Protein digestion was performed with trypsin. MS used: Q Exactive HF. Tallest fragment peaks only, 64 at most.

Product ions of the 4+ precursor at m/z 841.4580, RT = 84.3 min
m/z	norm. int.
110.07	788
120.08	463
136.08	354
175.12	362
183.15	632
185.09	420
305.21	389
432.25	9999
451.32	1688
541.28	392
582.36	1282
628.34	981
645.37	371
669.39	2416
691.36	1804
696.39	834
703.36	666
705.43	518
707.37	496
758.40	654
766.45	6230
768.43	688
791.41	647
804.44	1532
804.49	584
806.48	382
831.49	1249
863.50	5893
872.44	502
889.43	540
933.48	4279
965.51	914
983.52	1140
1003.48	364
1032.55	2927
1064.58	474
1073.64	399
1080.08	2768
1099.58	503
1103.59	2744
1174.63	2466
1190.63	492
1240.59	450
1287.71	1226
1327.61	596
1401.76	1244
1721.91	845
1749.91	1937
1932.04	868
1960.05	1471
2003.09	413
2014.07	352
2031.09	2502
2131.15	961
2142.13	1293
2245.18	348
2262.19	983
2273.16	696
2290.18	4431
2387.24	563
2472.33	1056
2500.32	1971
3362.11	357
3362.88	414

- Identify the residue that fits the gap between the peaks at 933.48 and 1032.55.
  It works out to 99.07, which fits valine (V) (residue mass 99.07).

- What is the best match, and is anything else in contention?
  1. [+304.2071]-EQELEVAAINPNHPLAQMPLPPSMK[+304.2071]: confident, 99%

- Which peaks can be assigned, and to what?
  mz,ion
432.25,y5^2+
766.45,y4
863.50,y5
2290.18,b18
933.48,b5
1032.55,b6
1080.08,b17^2+
1103.59,b7
2031.09,b16
1174.63,b8
669.39,y3
2500.32,b20
1749.91,b13
691.36,b3
451.32,y1
804.44,b4
1960.05,b15
2142.13,b17-17
582.36,y2
1401.76,b10
1287.71,b9
2472.33,a20
2262.19,a18
1932.04,a15
1721.91,a13
110.07,imm(H)
2273.16,b18-17
2387.24,b19
185.09,int. PS
2003.09,a16
1073.64,y7
541.28,int. PLAQM
305.21,intact tag
2014.07,b16-17

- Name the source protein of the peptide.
  Regulatory associated protein of MTOR, complex 1 (Rptor, D3ZDU2), residues 232 to 256.

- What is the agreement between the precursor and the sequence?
  Error in ppm: +0.2 (calculated m/z 841.4579).

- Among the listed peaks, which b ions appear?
  b3, b4, b5, b6, b7, b8, b9, b10, b13, b15, b16, b17, b18, b19 and b20.